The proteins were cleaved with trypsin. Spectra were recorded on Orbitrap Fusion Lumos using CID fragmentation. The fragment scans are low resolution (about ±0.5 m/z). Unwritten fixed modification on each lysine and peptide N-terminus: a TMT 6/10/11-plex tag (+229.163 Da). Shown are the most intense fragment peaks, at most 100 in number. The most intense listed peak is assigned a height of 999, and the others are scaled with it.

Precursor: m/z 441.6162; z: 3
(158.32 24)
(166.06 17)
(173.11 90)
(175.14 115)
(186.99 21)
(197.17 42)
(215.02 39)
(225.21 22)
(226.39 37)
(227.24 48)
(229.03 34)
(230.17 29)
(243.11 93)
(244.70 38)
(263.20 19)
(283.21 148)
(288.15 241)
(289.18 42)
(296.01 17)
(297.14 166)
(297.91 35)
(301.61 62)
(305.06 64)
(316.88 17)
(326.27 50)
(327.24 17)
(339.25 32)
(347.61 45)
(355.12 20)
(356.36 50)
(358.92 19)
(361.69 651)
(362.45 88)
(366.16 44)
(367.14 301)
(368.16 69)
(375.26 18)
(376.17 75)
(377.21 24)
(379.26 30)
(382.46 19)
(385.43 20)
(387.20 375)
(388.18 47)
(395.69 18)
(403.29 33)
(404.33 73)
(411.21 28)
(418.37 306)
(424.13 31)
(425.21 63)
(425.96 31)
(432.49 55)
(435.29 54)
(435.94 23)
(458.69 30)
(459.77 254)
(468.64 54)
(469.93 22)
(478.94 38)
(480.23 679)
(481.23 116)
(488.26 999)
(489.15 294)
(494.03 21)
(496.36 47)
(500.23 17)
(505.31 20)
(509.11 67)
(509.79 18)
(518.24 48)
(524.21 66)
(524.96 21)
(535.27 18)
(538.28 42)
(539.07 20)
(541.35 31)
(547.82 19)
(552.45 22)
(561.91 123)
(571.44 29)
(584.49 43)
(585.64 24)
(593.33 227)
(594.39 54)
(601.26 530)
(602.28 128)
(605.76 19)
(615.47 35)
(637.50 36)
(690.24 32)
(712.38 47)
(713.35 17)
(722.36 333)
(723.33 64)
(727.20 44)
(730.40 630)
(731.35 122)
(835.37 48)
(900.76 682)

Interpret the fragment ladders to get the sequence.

Precursor (3+) at m/z 441.6162: neutral mass 1321.827 Da.

Stepping through the y ions from the C-terminus, beginning from water plus a proton (19.018):
y1 175.14: +156.12 = R
y2 288.15: +113.01 = L/I
y3 387.20: +99.05 = V
y4 488.26: +101.06 = T
y5 601.26: +113.00 = L/I
y6 730.40: +129.14 = E
From the last y ion to the intact peptide (MH+): 592.43 = an open gap

b ladder, read from the N-terminal end, beginning with a proton (1.007):
b1 367.14: +366.13 = H with the terminal +229.16
b2 480.23: +113.09 = L/I
b3 593.33: +113.10 = L/I
b4 722.36: +129.03 = E
b5 835.37: +113.01 = L/I

The matching sequence is HILEITVLR, which has a calculated mass of 1321.828 Da. These steps cannot tell L from I.

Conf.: 99%
Ions assigned:
mz,ion
175.14,y1
244.70,y4(2+)
288.15,y2
297.14,b3(2+)
361.69,b4(2+)
367.14,b1
368.16,b1+i
387.20,y3
388.18,y3+i
418.37,b5(2+)
459.77,b6-H2O(2+)
480.23,b2
481.23,b2+i
488.26,y4
489.15,y4+i
518.24,b7(2+)
593.33,b3
594.39,b3+i
601.26,y5
602.28,y5+i
722.36,b4
723.33,b4+i
730.40,y6
731.35,y6+i
835.37,b5